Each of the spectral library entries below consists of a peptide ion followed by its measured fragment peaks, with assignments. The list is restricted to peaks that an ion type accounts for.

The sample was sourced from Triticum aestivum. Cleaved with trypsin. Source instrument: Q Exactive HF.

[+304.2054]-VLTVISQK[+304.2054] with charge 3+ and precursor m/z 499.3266
[101.071, 6] (imm(Q))
[173.128, 9] (TV-CO internal)
[201.123, 9] (TV internal)
[216.097, 9] (SQ internal)
[305.209, 27] (tag ion)
[376.284, 9] (a1)
[404.277, 79] (b1)
[451.315, 95] (y1)
[517.362, 44] (b2)
[561.364, 8] (y2-H2O)
[562.346, 20] (y2-NH3)
[579.374, 13] (y2)
[600.399, 100] (b3-H2O)
[618.409, 58] (b3)
[666.405, 63] (y3)
[689.483, 5] (a4)
[699.467, 32] (b4-H2O)
[717.478, 48] (b4)
[779.490, 14] (y4)
[830.561, 8] (b5)
Estimated confidence: 99%

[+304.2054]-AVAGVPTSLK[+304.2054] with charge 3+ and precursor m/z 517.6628
[305.209, 28] (tag ion)
[376.246, 52] (b1)
[425.268, 19] (y5²⁺)
[447.319, 8] (a2)
[451.315, 96] (y1)
[475.314, 42] (b2)
[546.352, 20] (b3)
[564.399, 18] (y2)
[603.373, 100] (b4)
[651.430, 31] (y3)
[674.449, 18] (a5)
[702.441, 39] (b5)
[752.478, 15] (y4)
[849.532, 27] (y5)
Estimated confidence: 99%